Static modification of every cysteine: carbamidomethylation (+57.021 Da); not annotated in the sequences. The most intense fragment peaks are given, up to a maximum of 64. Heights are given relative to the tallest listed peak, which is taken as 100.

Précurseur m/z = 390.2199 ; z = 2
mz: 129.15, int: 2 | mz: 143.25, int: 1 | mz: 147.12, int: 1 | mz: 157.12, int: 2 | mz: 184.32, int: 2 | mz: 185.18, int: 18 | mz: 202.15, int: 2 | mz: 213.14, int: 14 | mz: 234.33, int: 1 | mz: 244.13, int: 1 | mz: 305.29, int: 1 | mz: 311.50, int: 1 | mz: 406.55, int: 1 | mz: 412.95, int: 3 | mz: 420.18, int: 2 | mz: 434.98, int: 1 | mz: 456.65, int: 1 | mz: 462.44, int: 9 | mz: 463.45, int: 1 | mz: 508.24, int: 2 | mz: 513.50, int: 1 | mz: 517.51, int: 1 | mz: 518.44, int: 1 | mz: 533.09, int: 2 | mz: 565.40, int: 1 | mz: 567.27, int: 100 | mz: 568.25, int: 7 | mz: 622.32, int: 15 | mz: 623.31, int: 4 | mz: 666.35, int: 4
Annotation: 567.27 -> y5 | 666.35 -> y6 +V | 213.14 -> b2 +LV | 185.18 -> a2 | 568.25 -> y5 13C
ID: LVFDGTK [secure, 99%]
PTMs: none | Molecular formula: C36H58N8O11 | Precursor error: +3.5 ppm | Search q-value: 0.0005 | Protein: Aspartate aminotransferase (AZI86_09490, A0A150WS80) | Residues: 210-216 | Taxon: Bdellovibrio bacteriovorus | Neutral mass: 778.425 Da

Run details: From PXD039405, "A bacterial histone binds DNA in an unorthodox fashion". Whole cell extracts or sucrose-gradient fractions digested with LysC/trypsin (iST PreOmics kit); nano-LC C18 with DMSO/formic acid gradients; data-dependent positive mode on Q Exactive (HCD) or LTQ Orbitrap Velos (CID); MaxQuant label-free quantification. The protease used was trypsin. Note that fragmentation was by CID. Fragment m/z values are accurate only to about 0.5.